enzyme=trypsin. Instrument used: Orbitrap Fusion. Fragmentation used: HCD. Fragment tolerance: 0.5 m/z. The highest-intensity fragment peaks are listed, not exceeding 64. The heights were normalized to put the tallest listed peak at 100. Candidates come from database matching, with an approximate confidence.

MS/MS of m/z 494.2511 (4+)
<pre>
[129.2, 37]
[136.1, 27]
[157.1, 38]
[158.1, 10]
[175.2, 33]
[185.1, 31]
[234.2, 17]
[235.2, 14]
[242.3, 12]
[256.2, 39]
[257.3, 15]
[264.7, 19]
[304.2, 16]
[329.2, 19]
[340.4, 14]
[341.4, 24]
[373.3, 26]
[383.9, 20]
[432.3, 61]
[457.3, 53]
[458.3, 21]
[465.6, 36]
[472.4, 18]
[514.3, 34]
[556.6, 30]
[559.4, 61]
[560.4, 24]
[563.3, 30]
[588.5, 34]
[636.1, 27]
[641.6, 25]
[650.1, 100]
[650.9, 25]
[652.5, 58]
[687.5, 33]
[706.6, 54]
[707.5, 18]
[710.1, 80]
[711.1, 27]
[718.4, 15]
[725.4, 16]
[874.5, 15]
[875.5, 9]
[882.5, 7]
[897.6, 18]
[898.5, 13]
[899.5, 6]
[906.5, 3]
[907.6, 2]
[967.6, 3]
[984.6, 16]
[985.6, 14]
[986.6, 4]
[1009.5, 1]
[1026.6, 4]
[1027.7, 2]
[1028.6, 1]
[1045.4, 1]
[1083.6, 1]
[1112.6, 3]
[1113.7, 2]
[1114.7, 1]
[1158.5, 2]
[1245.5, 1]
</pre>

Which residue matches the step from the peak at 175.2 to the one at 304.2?
The match is glutamate (E): gap 129.0, residue mass 129.0.

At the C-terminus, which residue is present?
That is arginine (R).

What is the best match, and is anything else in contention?
GRDQVDQLRTELMQER (confidence 0.99)

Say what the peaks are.
  650.1 b11^2
  710.1 y11^2
  432.3 y3
  652.5 y10^2
  706.6 b12^2
  457.3 b4
  157.1 y1-H2O
  588.5 y9^2
  175.2 y1
  563.3 y4
  458.3 b4 iso1
  329.2 b3
  304.2 y2
  906.5 y7
  907.6 y7 iso1